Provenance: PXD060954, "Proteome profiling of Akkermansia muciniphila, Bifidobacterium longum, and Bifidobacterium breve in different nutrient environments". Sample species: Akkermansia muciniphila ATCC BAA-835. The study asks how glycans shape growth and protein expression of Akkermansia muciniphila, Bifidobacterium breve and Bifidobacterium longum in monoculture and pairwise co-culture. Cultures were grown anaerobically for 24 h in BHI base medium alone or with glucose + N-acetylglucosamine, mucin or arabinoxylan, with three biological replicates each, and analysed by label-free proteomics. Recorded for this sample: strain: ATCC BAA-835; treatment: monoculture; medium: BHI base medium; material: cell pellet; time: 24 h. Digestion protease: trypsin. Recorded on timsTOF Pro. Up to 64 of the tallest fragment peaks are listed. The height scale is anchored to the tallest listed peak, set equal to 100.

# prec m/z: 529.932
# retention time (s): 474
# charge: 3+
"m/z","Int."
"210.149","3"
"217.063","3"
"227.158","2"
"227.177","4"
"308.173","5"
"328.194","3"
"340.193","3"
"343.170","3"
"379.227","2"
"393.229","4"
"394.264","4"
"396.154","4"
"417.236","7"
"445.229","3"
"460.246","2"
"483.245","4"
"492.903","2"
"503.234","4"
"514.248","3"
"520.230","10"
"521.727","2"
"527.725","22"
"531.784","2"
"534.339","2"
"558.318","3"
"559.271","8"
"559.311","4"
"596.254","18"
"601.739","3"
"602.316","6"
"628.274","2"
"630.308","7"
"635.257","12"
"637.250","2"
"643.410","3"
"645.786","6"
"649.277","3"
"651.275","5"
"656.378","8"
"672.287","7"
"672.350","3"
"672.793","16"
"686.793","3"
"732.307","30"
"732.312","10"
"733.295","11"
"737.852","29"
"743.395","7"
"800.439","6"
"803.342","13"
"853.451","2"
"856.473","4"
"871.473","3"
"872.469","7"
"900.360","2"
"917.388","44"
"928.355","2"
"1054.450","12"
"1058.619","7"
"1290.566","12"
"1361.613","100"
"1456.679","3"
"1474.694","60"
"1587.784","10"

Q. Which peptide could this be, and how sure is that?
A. LLAVHHNAPDC(+57.02)NAR
P(correct): 99%
Other possibilities: none

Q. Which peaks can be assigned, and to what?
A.
ion	m/z
y4+	520.230
y5+	635.257
y6+	732.307
y7+	803.342
y8+	917.388
y9+	1054.450
y9++	527.725
y10++	596.254
y11+	1290.566
y11++	645.786
y12+	1361.613
y13+	1474.694
y13++	737.852
b2+	227.177
b5+	534.339
b7++	393.229
b8+	856.473
y3-NH3+	343.170
y8-NH3+	900.360
y12-NH3++	672.793
y13-H2O+	1456.679
precursor+	1587.784
internal AVH	308.173
internal AVHH	445.229

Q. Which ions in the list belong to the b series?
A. b2, b5, b7 and b8.

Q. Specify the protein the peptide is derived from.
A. Glycosyl transferase group 1 (Amuc_2090, B2UPM1), residues 109 to 122.

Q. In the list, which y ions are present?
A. y4, y5, y6, y7, y8, y9, y10, y11, y12 and y13.

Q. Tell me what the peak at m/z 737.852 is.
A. m/z 737.852 is assigned as y13++, that is, the last 13 residues (LAVHHNAPDCNAR), charge 2+.